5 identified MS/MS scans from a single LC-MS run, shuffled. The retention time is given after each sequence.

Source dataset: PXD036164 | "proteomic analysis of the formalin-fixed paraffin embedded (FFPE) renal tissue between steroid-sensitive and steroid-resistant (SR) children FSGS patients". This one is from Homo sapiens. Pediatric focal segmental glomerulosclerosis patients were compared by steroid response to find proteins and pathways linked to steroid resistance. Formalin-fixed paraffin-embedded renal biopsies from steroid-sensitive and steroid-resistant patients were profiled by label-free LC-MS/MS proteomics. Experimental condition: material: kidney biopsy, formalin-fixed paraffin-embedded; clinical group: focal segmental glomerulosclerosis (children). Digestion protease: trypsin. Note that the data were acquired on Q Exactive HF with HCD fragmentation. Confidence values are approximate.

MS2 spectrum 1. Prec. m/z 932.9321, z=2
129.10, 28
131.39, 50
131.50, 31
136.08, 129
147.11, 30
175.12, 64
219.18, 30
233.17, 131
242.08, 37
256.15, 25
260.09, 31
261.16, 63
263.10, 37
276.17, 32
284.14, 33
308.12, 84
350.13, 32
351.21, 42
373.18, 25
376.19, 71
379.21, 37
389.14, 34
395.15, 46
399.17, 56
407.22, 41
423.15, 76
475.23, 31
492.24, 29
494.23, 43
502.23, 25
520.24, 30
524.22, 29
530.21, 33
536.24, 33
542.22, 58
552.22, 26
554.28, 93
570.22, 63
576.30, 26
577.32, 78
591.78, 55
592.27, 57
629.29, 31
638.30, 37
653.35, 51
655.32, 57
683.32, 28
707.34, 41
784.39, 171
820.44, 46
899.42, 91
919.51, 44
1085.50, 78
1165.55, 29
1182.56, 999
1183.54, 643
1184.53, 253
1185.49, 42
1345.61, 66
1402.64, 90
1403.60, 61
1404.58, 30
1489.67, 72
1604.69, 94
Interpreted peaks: 175.12 [y1 +R], 276.17 [y2 +T], 407.22 [y3 +M], 554.28 [y4 +F], 653.35 [y5 +V], 784.39 [y6 +M], 899.42 [y7 +D], 1085.50 [y8 +W], 1182.56 [y9 +P], 591.78 [y9²⁺], 1345.61 [y10 +Y], 1402.64 [y11 +G], 1489.67 [y12 +S], 1604.69 [y13 +D], 261.16 [b2 +IF], 376.19 [b3 +D], 520.24 [b5 +SG], 683.32 [b6 +Y], 502.23 [b5-H2O], 233.17 [a2], 655.32 [a6], 242.08 [int. DSG-H2O], 260.09 [int. DSG], 263.10 [int. FD], 423.15 [int. DSGY], 136.08 [imm Y]
Peptide: IFDSGYPWDMVFMTR
Confidence in the match: firm
Could also be: none found
RT (min): 71.1

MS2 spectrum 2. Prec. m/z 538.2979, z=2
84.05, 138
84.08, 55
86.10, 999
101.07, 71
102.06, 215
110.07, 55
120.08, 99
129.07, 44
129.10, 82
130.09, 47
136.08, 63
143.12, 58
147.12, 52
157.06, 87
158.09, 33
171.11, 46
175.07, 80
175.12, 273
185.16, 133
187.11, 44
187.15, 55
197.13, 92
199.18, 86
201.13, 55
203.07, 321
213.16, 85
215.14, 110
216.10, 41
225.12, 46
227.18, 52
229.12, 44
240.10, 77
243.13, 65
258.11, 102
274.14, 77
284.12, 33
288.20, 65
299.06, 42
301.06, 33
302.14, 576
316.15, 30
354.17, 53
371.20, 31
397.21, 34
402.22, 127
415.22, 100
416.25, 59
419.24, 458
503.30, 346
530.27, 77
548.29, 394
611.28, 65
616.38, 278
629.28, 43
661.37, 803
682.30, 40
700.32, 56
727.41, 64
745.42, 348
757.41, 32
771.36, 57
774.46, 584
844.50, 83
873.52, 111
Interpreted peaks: 175.12 [y1 +R], 419.24 [y3 +PF], 548.29 [y4 +E], 661.37 [y5 +L], 774.46 [y6 +L], 873.52 [y7 +V], 203.07 [b2 +SD], 302.14 [b3 +V], 415.22 [b4 +L], 158.09 [y1-NH3], 402.22 [y3-NH3], 530.27 [y4-H2O], 284.12 [b3-H2O], 397.21 [b4-H2O], 175.07 [a2], 274.14 [a3], 185.16 [int. VL-CO], 199.18 [int. LL-CO], 213.16 [int. VL], 215.14 [int. LE-CO], 225.12 [int. LE-H2O], 227.18 [int. LL], 243.13 [int. LE], 84.05 [imm E-H2O], 86.10 [imm L/I], 102.06 [imm E], 120.08 [imm F]
Peptide: SDVLLEPFR
Confidence in the match: firm
Could also be: none found
RT (min): 38.0

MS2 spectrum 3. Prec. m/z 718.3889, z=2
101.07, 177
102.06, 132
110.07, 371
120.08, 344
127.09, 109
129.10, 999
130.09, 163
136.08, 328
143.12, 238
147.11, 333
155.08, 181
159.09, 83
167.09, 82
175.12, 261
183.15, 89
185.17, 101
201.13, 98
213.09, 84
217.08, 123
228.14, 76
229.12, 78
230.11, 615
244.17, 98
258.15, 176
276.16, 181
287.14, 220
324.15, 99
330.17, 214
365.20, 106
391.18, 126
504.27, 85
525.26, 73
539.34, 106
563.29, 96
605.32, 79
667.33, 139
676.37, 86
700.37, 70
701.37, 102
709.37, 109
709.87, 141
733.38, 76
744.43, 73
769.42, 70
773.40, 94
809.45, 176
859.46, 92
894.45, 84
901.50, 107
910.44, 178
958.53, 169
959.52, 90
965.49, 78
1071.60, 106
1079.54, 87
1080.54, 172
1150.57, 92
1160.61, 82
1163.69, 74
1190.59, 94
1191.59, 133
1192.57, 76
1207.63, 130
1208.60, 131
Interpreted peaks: 147.11 [y1 +K], 276.16 [y2 +E], 391.18 [y3 +D], 504.27 [y4 +L], 667.33 [y5 +Y], 910.44 [y7 +GW], 1080.54 [y9 +GI], 1208.60 [y10 +Q], 1160.61 [b10], 129.10 [y1-H2O], 130.09 [y1-NH3], 258.15 [y2-H2O], 1190.59 [y10-H2O], 1191.59 [y10-NH3], 709.87 [precursor-NH3²⁺], 228.14 [int. GIG], 101.07 [imm Q], 102.06 [imm E], 136.08 [imm Y], 159.09 [imm W]
Peptide: KVQGIGWYLDEK
Confidence in the match: firm
Could also be: none found
RT (min): 28.0

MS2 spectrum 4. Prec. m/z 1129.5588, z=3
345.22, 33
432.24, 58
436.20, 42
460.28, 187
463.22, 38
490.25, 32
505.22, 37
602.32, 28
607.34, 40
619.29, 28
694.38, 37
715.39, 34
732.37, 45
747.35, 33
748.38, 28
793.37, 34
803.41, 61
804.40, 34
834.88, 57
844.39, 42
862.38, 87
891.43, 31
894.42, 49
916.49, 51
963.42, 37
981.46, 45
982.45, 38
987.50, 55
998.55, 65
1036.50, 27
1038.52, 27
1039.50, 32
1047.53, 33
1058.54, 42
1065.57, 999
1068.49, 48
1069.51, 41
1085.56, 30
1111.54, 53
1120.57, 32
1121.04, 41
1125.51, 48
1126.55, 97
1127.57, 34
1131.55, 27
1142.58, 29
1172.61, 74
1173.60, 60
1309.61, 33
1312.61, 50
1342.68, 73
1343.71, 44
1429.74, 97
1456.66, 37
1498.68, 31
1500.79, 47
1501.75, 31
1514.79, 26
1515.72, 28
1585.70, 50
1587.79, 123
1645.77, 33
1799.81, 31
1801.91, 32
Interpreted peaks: 345.22 [y3 +PTK], 432.24 [y4 +S], 732.37 [y6 +HY], 803.41 [y7 +A], 916.49 [y8 +L], 1058.54 [y10 +AA], 1172.61 [y11 +N], 1429.74 [y14 +SGL], 715.39 [y14²⁺], 1500.79 [y15 +A], 1587.79 [y16 +S], 1131.55 [y22²⁺], 490.25 [b4], 619.29 [b5 +E], 747.35 [b6 +Q], 894.42 [b7 +F], 981.46 [b8 +S], 1068.49 [b9 +S], 1125.51 [b10 +G], 1309.61 [b12 +PS], 1456.66 [b13 +F], 1585.70 [b14 +E], 793.37 [b14²⁺], 1799.81 [b16 +TI], 963.42 [b8-H2O], 834.88 [b15-H2O²⁺], 891.43 [b16-H2O²⁺]
Peptide: FRGEEQFSSGPSFETISASGLNAALAHYSPTK
Confidence in the match: firm
Could also be: none found
RT (min): 51.6

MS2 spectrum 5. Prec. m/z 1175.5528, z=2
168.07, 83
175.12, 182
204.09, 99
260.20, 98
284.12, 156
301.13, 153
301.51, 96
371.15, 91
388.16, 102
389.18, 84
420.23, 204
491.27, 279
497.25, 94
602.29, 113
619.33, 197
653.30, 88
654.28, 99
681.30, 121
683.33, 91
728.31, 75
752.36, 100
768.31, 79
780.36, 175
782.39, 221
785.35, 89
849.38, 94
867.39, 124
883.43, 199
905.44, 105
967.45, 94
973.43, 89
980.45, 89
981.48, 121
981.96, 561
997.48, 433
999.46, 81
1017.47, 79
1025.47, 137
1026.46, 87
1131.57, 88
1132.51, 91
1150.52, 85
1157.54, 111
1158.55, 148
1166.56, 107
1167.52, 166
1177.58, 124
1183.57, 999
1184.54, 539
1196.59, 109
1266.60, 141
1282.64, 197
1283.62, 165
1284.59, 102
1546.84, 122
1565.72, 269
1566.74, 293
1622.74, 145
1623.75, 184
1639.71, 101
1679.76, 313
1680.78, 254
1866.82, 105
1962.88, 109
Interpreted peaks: 260.20 [y2 +LK], 420.23 [y3 +C[+57.0215]], 491.27 [y4 +A], 619.33 [y5 +Q], 782.39 [y6 +Y], 883.43 [y7 +T], 997.48 [y8 +N], 1183.57 [y9 +W], 1282.64 [y10 +V], 981.96 [y17²⁺], 1025.47 [y18²⁺ +S], 301.13 [b2 +WN], 388.16 [b3 +S], 728.31 [b7], 1167.52 [b11], 602.29 [y5-NH3], 980.45 [y8-NH3], 1150.52 [b11-NH3], 1166.56 [precursor-H2O²⁺], 683.33 [int. PWVWN]
Peptide: WNSPGEGGPWVWNTYQAC[+57.0215]LK
Confidence in the match: firm
Could also be: none found
RT (min): 53.5